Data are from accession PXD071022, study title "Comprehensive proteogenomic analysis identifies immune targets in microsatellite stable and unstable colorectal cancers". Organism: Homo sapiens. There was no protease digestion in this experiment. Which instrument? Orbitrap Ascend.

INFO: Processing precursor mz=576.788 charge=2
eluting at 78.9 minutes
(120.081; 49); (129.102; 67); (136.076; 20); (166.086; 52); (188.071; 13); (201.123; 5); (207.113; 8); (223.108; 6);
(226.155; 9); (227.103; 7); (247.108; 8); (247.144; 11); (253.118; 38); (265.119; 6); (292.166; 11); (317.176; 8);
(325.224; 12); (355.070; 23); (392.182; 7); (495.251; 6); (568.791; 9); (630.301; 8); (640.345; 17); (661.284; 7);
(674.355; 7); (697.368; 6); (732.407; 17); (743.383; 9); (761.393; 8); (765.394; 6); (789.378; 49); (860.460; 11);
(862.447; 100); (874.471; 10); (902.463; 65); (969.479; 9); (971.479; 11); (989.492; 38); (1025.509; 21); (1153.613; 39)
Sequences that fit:
- EYQARIPEF (almost certain)
Modifications: none
Chemical formula: C53H77N13O16
Monoisotopic mass: 1151.5611 Da
Explained intensity: 24%
From protein: REST corepressor 3 (RCOR3, Q9P2K3)
Order taken from the database: E1-Y2, A4-I6, P7-E8
Ions assigned:
120.08 → Imm-F
136.08 → Imm-Y
166.09 → y_1
265.12 → a_2
392.18 → y_3
630.30 → b_5-H2O
732.41 → y_6
743.38 → b_6-H2O
761.39 → b_6
860.46 → y_7
969.48 → b_8-H2O